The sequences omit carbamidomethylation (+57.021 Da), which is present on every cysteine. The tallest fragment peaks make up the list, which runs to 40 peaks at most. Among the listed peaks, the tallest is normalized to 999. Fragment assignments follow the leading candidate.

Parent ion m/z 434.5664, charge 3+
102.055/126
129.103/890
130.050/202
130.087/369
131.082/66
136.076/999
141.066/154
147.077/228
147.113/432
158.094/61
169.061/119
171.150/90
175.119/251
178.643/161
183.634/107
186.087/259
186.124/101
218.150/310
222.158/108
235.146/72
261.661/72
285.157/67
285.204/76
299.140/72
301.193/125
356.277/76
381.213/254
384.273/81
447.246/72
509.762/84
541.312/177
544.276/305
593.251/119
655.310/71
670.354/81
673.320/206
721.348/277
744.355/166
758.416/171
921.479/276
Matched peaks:
y(1) 147.113
y(2) 218.150
y(3) 381.213
y(4) 544.276
y(5) 673.320
y(6) 744.355
b(2) 285.204
b(3) 384.273
b(7) 758.416
b(8) 921.479
y(1)-H2O 129.103
y(1)-NH3 130.087
y(5)-H2O 655.310
b(3)-H2O++ 183.634
b(5)-NH3 541.312
a(3) 356.277
Imm-E 102.055
Imm-Y 136.076
First choice: RKVSSAEYYAK (high, 99%)
PTMs: none | Mass error: -0.1 ppm | Explained intensity: 64% | Backbone bonds with an ion: 8 of 10 | Order not shown by the fragments: R1-K2

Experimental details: Species listed for the study: Chlamydomonas reinhardtii and Saccharomyces cerevisiae. Recorded for this sample: material: cell lysate; medium: full medium with 2% glucose; extract: GFP-Trap co-immunoprecipitation, on-bead tryptic digest. Digest: trypsin. Instrument for these spectra: Q Exactive HF. The peak lists were processed by MaxQuant, which moves fragments of known charge to their 1+ m/z.